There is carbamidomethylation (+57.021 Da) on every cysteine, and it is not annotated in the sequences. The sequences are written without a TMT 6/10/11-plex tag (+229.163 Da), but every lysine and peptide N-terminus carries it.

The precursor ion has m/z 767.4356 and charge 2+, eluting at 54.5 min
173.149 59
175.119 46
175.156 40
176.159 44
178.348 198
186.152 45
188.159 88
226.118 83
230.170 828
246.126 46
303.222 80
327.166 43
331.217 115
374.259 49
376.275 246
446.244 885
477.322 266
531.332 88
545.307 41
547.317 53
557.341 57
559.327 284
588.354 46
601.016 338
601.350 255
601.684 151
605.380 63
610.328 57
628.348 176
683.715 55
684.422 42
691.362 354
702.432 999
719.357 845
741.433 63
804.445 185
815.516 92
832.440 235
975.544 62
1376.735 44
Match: TDICIPQTK
Confidence: 0.99
Modified residues: only the fixed ones; Elemental formula: C61[13C]8H118N14[15N]2O20S; Mass error: -4.7 ppm; Cleavages seen: 8 of 8; Protein: Calmegin (CLGN, O14967); Position in protein: 508-516; Species: Homo sapiens; Order taken from the database: none
Marked peaks: 226.118 = int(PQ), 230.170 = intact tag, 303.222 = a1, 327.166 = int(PQT), 331.217 = b1, 376.275 = y1, 446.244 = b2, 477.322 = y2, 531.332 = a3, 559.327 = b3, 588.354 = y3-NH3, 605.380 = y3, 684.422 = y4-H2O, 691.362 = a4, 702.432 = y4, 719.357 = b4, 804.445 = a5, 815.516 = y5, 832.440 = b5, 975.544 = y6

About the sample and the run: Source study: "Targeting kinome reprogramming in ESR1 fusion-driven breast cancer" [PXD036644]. The study covers Homo sapiens and Mus musculus. Recorded for this sample: material: patient-derived xenograft tumor; clinical group: ER-positive breast cancer; fraction: 04. Digest: trypsin. Spectra were recorded on LTQ Orbitrap using HCD fragmentation.